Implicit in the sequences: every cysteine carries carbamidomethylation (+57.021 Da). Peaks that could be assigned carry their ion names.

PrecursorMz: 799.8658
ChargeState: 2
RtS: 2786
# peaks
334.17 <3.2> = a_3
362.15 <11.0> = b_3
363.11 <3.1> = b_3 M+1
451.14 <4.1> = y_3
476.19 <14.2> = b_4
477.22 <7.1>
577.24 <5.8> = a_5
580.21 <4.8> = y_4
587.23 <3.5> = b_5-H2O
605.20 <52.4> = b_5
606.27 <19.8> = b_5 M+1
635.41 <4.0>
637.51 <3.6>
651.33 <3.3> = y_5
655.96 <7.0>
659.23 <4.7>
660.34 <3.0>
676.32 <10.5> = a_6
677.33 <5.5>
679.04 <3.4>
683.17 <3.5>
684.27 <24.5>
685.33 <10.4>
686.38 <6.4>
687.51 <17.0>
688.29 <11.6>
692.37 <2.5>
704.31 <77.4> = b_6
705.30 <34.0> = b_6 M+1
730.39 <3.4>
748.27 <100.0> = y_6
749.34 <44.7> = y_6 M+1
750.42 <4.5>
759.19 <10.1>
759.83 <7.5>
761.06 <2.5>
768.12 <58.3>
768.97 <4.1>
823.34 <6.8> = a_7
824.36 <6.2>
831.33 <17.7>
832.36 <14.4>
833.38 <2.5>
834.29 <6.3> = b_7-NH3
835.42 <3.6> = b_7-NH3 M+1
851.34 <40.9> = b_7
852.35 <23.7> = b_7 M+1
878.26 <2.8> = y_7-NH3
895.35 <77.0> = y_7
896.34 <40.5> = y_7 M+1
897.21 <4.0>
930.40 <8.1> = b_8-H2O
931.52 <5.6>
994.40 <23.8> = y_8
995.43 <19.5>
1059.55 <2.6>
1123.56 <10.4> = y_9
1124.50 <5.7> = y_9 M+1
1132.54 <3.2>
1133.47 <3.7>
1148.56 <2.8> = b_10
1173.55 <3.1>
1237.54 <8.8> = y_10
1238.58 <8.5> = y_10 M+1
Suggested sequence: [-17.0265]-QLHNEVFPAEM[+15.9949]ER
Assignment confidence: 99%
Modifications: cyclisation to pyroglutamate on the N-terminus and oxidation on M11
Chemical formula: C69H103N19O23S
Theoretical neutral mass: 1597.7195 Da
Precursor error: -1.5 ppm
Cleavages seen: 8 of 12
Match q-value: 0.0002
Order taken from the database: Q1-H3, M11-R13

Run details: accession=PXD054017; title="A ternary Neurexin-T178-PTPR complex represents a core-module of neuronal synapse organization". Species listed for the study: Mus musculus and Rattus norvegicus. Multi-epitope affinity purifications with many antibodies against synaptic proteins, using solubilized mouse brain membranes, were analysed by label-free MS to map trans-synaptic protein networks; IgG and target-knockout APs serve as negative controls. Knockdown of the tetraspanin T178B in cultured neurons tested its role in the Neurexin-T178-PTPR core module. Recorded for this sample: material: brain membrane fraction; treatment: affinity purification with anti-NRX1A; method: Orbitrap Elite, CID top10. For digestion, trypsin was used. Fragmentation | CID. The fragment scans are low resolution (about ±0.5 m/z).